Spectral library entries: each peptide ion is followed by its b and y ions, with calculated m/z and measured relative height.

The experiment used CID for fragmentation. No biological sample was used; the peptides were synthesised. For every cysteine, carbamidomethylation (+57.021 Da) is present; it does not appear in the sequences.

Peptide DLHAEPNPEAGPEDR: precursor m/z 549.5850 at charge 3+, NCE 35
175.119 1 y1
219.111 1 b4²⁺
229.118 1 b2
258.624 10 y4²⁺
287.135 2 y5²⁺
290.146 3 y2
322.654 8 y6²⁺
332.158 1 b6²⁺
366.177 2 b3
387.175 1 y7²⁺
389.180 18 b7²⁺
419.188 2 y3
435.701 100 y8²⁺
437.706 16 b8²⁺
492.723 15 y9²⁺
502.228 85 b9²⁺
516.241 29 y4
537.746 99 b10²⁺
541.249 14 y10²⁺
566.257 48 b5
573.263 58 y5
605.770 1 y11²⁺
614.783 1 b12²⁺
641.289 1 y12²⁺
644.300 72 y6
663.310 2 b6
679.305 2 b13²⁺
709.818 2 y13²⁺
766.360 1 y14²⁺
773.342 3 y7
777.353 66 b7
870.395 14 y8
874.405 1 b8
984.438 1 y9
1003.448 3 b9
1074.485 1 b10
1131.506 2 b11

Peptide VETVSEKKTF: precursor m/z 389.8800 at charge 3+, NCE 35
166.086 1 y1
229.118 21 b2
262.166 1 y4²⁺
267.134 1 y2
326.687 1 y5²⁺
330.166 1 b3
370.203 3 y6²⁺
395.229 1 y3
419.737 3 y7²⁺
429.234 1 b4
451.253 1 b8²⁺
470.261 100 y8²⁺
501.777 1 b9²⁺
523.324 1 y4
534.782 89 y9²⁺
645.309 1 b6
652.366 1 y5
739.398 2 y6
838.467 1 y7

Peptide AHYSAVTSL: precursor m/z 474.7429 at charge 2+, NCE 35
132.102 1 y1
209.103 1 b2
219.134 54 y2
230.103 1 b4²⁺
315.156 1 b6²⁺
320.182 56 y3
365.680 5 b7²⁺
372.167 4 b3
409.196 57 b8²⁺
419.250 9 y4
439.224 2 y8²⁺
459.199 2 b4
490.287 1 y5
530.236 7 b5
577.319 1 y6
629.304 100 b6
730.352 82 b7
740.383 1 y7
817.384 64 b8

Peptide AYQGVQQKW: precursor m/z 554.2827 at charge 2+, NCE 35
205.097 27 y1
235.108 21 b2
295.158 1 y4²⁺
333.192 29 y2
344.692 1 y5²⁺
363.166 23 b3
373.203 1 y6²⁺
420.188 19 b4
437.233 100 y7²⁺
452.238 4 b8²⁺
461.251 25 y3
519.256 58 b5
589.309 42 y4
647.315 17 b6
688.378 11 y5
745.399 100 y6
775.373 30 b7
873.458 31 y7
903.468 68 b8
1036.521 1 y8

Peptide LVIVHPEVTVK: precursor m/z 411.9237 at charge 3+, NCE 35
147.113 1 y1
213.160 10 b2
246.181 1 y2
281.689 1 b5²⁺
326.244 1 b3
336.700 2 y6²⁺
347.229 1 y3
405.229 4 y7²⁺
425.312 1 b4
444.271 1 b8²⁺
446.297 1 y4
454.764 5 y8²⁺
494.795 1 b9²⁺
511.306 100 y9²⁺
544.329 1 b10²⁺
560.840 9 y10²⁺
562.371 2 b5
575.340 1 y5
659.424 1 b6
672.393 2 y6
809.452 1 y7
908.520 1 y8
988.583 1 b9

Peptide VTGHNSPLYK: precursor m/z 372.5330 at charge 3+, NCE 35
147.113 1 y1
198.106 1 b4²⁺
201.123 6 b2
212.134 1 y3²⁺
255.127 1 b5²⁺
258.145 1 b3
260.660 3 y4²⁺
304.176 1 y5²⁺
310.176 1 y2
347.169 1 b7²⁺
361.198 10 y6²⁺
395.204 1 b4
403.711 1 b8²⁺
423.260 1 y3
429.727 2 y7²⁺
458.238 29 y8²⁺
485.243 1 b9²⁺
509.247 100 b5
520.313 6 y4
596.279 1 b6
607.345 1 y5
693.331 1 b7
721.388 2 y6
806.416 1 b8
858.447 1 y7

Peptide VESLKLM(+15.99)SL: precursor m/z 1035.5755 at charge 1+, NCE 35
316.150 5 b3
366.169 1 y3
429.234 15 b4
479.253 3 y4
557.329 27 b5
607.348 35 y5
670.413 100 b6
720.432 17 y6
807.464 60 y7
817.449 76 b7
904.481 47 b8
936.507 5 y8

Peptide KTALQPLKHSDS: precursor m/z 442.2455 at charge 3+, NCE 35
151.097 1 b3²⁺
207.639 1 b4²⁺
221.077 4 y2
223.088 1 y4²⁺
230.150 3 b2
271.668 7 b5²⁺
287.135 2 y5²⁺
301.187 3 b3
308.109 5 y3
320.195 4 b6²⁺
392.203 58 y7²⁺
414.271 37 b4
445.168 3 y4
456.233 3 y8²⁺
509.314 13 b9²⁺
512.775 10 y9²⁺
542.330 23 b5
548.293 50 y10²⁺
552.830 13 b10²⁺
573.263 20 y5
598.817 100 y11²⁺
639.382 1 b6
686.347 6 y6
752.466 2 b7
783.400 51 y7
880.561 1 b8
911.458 1 y8
1024.542 1 y9
1095.579 1 y10

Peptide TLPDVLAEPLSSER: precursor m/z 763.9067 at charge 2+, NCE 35
215.139 1 b2
304.162 1 y2
312.192 2 b3
391.194 1 y3
409.206 1 y7²⁺
427.219 1 b4
444.725 1 y8²⁺
478.226 2 y4
526.287 3 b5
550.801 1 y10²⁺
591.310 1 y5
608.314 1 y11²⁺
639.371 5 b6
656.841 100 y12²⁺
688.362 23 y6
710.408 4 b7
713.383 1 y13²⁺
817.405 17 y7
839.451 6 b8
888.442 19 y8
936.504 1 b9
1001.526 12 y9
1049.588 1 b10
1100.595 2 y10
1136.620 1 b11
1215.622 1 y11
1223.652 1 b12
1312.674 4 y12
1352.694 1 b13

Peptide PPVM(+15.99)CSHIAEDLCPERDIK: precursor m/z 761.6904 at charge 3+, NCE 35
260.197 20 y2
266.166 1 y4²⁺
294.181 4 b3
375.224 2 y3
379.214 1 y6²⁺
413.173 17 b7²⁺
441.217 4 b4
459.229 5 y7²⁺
469.715 9 b8²⁺
505.233 9 b9²⁺
515.771 20 y8²⁺
531.325 11 y4
569.755 11 b10²⁺
573.285 10 y9²⁺
601.247 4 b5
627.268 54 b11²⁺
660.367 12 y5
673.324 8 y11²⁺
683.810 20 b12²⁺
688.279 15 b6
729.867 100 y12²⁺
757.420 2 y6
812.352 2 b14²⁺
825.338 11 b7
841.912 3 y14²⁺
876.873 4 b15²⁺
917.451 18 y7
921.927 4 y15²⁺
938.422 7 b8
954.924 13 b16²⁺
1009.459 5 b9
1030.535 8 y8
1044.979 5 y17²⁺
1068.979 26 b18²⁺
1093.506 9 y18²⁺
1138.502 6 b10
1145.562 5 y9
1253.529 12 b11
1274.604 6 y10
1345.642 6 y11
1366.613 2 b12
1458.726 1 y12
1526.644 1 b13

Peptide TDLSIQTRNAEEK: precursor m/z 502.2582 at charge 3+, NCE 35
147.113 1 y1
217.082 11 b2
276.155 2 y2
330.166 3 b3
373.693 1 y6²⁺
405.198 1 y3
417.198 1 b4
424.217 2 y7²⁺
458.248 1 b8²⁺
476.235 1 y4
488.246 5 y8²⁺
515.270 1 b9²⁺
530.282 1 b5
544.788 18 y9²⁺
550.788 1 b10²⁺
588.304 44 y10²⁺
590.278 1 y5
615.310 1 b11²⁺
644.846 100 y11²⁺
658.341 1 b6
679.831 1 b12²⁺
702.360 8 y12²⁺
759.388 1 b7
847.427 1 y7
1029.532 1 b9